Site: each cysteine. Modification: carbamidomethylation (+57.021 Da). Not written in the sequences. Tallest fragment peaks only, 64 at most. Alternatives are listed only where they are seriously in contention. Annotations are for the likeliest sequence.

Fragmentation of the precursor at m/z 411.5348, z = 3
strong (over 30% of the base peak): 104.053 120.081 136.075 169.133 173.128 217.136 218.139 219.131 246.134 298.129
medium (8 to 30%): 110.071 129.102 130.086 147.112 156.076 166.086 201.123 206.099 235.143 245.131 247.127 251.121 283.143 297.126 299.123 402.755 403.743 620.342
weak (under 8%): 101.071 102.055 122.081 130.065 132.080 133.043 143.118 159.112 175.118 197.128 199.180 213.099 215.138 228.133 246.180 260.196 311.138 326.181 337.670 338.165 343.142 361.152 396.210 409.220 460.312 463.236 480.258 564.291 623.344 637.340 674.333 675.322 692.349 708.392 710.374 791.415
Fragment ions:
156.076 y1+
213.099 y2+
326.181 y3+
463.236 y4+
564.291 y5+
692.349 y6+
791.415 y7+
396.210 y7++
674.333 y6-H2O+
675.322 y6-NH3+
337.670 y6-H2O++
338.165 y6-NH3++
251.121 a2+
409.220 int. THLG
480.258 int. QTHL
101.071 imm(Q)
104.053 imm(M)
110.071 imm(H)
120.081 imm(F)
136.075 imm(Y)
Match: MFYVQTHLGH 95%
Chemical formula: C57H81N15O14S; Monoisotopic mass: 1231.5808 Da; Bonds covered: 7 of 9; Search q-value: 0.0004; Peptide ends: one end was not made by the enzyme

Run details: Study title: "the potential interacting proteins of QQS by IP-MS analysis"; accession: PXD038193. Sample species: Arabidopsis thaliana. Experimental condition: material: anthers; time: flower stage 12-15; genotype: QQS overexpression (35S:QQS-GFP); extract: anti-GFP immunoprecipitation. The digestion used trypsin. Fragmentation by HCD; spectra measured on LTQ.